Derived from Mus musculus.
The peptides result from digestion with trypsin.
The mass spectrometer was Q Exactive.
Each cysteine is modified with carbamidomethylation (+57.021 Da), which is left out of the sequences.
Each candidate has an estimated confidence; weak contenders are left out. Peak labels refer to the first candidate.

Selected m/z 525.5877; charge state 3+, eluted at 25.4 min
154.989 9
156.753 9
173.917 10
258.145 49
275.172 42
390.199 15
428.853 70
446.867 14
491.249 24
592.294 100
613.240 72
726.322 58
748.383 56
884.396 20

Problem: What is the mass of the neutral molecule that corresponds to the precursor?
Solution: Applying (m/z − 1.00728) × 3 yields 1573.741 Da.

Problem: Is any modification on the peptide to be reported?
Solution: Yes. To report: oxidation on M1.

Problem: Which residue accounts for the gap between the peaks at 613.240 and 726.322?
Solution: The gap amounts to 113.082; the matching residue is leucine or isoleucine (L/I) at residue mass 113.084.

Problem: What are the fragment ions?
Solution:
ion	m/z
y2 +QK	275.172
y3 +D	390.199
y4 +T	491.249
y5 +T	592.294
y7 +GV	748.383
b6	613.240
b7 +L	726.322
b9 +TG	884.396
y2-NH3	258.145

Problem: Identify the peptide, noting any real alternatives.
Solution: M[+15.9949]AHEGALTGVTTDQK
P(correct): 99%

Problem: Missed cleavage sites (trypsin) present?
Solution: None.